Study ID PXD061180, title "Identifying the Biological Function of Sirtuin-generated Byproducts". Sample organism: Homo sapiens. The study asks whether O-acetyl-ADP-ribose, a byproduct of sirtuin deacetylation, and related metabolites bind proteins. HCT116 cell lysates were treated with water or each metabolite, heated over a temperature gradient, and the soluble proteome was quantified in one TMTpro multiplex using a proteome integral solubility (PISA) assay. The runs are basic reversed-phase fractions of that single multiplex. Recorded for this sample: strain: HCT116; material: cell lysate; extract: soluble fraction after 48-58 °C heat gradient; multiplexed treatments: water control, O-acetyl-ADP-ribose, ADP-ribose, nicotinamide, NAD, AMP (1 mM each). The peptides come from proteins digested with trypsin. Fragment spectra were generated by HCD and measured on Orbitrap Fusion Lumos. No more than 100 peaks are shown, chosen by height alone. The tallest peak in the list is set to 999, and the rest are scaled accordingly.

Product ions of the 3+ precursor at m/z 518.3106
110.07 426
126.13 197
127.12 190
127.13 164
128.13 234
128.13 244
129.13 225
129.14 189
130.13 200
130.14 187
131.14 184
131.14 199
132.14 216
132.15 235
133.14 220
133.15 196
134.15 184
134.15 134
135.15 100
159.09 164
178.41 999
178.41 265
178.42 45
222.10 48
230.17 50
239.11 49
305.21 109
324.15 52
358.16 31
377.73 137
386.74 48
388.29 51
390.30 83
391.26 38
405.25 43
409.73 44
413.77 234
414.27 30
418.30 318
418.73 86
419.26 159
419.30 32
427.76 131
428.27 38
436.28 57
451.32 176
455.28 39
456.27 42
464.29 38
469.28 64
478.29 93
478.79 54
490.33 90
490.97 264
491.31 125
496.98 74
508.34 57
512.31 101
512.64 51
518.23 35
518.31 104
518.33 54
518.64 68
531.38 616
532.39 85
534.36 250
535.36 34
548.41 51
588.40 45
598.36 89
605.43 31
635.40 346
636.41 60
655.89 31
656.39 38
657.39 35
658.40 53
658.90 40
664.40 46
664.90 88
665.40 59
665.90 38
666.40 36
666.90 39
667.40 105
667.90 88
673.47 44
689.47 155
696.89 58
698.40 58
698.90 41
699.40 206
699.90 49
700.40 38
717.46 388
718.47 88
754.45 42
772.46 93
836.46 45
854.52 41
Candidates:
#1 (+304.21)-ILWHTM(+15.99)K(+304.21) [0.99]
Error: +0.5 ppm | Explained intensity: 67% | Source protein: E3 SUMO-protein ligase RanBP2 (RANBP2, P49792) | Protein positions: 2960-2966 | Protein's organism: Homo sapiens | Precursor neutral mass: 1551.910 Da
Assignments:
451.32: y1
598.36: y2
699.40: y3
836.46: y4
418.73: y4^2
418.30: b1
531.38: b2
717.46: b3
854.52: b4
427.76: b4^2
478.29: b5^2
534.36: y2-CH4SO
635.40: y3-CH4SO
772.46: y4-CH4SO
386.74: y4-CH4SO^2
409.73: y4-H2O^2
469.28: b5-H2O^2
390.30: a1
689.47: a3
496.98: precursor-CH4SO^3
512.31: precursor-H2O^3
518.31: precursor^3
110.07: immonium H
159.09: immonium W
305.21: intact tag
126.13: reporter ion
127.12: reporter ion
127.13: reporter ion
128.13: reporter ion
128.13: reporter ion
129.13: reporter ion
129.14: reporter ion
130.13: reporter ion
130.14: reporter ion
131.14: reporter ion
131.14: reporter ion
132.14: reporter ion
132.15: reporter ion
133.14: reporter ion
133.15: reporter ion
134.15: reporter ion
134.15: reporter ion
135.15: reporter ion
419.30: b1 M+1
428.27: b4^2 M+1
478.79: b5^2 M+1
512.64: precursor-H2O^3 M+1
518.64: precursor^3 M+1
532.39: b2 M+1
535.36: y2-CH4SO M+1
636.41: y3-CH4SO M+1
700.40: y3 M+1
718.47: b3 M+1